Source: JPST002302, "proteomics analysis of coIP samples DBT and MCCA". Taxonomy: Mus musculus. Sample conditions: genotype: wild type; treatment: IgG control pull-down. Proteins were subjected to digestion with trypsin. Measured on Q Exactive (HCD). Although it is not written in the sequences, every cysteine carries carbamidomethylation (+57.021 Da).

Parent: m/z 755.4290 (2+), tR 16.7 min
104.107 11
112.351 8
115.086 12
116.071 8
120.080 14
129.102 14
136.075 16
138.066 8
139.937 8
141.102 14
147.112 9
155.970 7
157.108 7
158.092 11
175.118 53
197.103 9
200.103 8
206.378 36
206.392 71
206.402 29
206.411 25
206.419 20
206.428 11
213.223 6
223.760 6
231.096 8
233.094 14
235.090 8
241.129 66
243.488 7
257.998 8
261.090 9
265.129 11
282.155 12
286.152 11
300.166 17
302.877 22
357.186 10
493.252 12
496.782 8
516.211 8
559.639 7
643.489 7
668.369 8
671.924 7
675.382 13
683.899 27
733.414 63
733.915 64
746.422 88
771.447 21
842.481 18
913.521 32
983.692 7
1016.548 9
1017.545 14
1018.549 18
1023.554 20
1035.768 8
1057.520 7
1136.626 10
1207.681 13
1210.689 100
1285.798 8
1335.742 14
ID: [Acetyl]-TRPTVAAGAVGLAQR (prob. 70%)
Neutral mass: 1508.843 Da
Fragment ions: 1210.689 y(13), 746.422 precursor-18^2+, 175.118 y(1), 913.521 y(10), 683.899 y(14)^2+, 771.447 y(8), 1023.554 b(11), 842.481 y(9), 300.166 b(2), 1335.742 b(14), 1207.681 b(13), 675.382 y(14)-17^2+, 282.155 b(2)-18, 286.152 y(2)-17, 158.092 y(1)-17, 357.186 y(3)-17, 116.071 a(1), 200.103 AAG internal, 668.369 b(6), 157.108 y(1)-18